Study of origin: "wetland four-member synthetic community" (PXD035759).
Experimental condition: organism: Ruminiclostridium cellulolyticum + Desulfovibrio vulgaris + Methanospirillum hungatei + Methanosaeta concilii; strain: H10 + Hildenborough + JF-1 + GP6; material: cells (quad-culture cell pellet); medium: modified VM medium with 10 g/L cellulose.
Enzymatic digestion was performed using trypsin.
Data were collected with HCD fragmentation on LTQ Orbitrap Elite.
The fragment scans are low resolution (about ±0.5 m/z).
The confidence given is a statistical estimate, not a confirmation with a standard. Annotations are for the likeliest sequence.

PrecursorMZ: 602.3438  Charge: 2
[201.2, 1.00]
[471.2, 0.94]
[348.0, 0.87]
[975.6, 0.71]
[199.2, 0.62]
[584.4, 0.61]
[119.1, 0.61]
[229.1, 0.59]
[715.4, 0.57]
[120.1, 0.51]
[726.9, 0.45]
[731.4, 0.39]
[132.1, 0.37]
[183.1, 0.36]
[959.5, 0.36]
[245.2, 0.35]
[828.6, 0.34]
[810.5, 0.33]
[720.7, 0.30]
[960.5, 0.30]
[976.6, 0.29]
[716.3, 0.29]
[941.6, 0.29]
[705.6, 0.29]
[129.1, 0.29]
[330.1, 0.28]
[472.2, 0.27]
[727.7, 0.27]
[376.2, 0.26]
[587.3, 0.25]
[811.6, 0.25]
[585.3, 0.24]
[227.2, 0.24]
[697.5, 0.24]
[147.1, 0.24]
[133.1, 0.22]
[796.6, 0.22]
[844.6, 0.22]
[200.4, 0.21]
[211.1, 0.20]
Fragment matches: y1 at 132.1, y2 at 245.2, y6 at 587.3, y7 at 715.4, y8 at 828.6, y9 at 975.6, b2 at 229.1, b9 at 959.5, y2-H2O at 227.2, y7-H2O at 697.5, b2-H2O at 211.1, b4-H2O at 471.2, b8-H2O at 810.5, b9-H2O at 941.6, a2 at 201.2, b3 or y3 at 376.2, F immonium at 120.1, b4-H2O 13C at 472.2, y7 13C at 716.3, y9 13C at 976.6
Assignment: EVFIKGPGMIL
Assignment confidence: near certain, 98%
Monoisotopic mass: 1202.6733 Da | Precursor error: -0.2 ppm | Matched intensity: 54% | Cleavage: one end was not made by the enzyme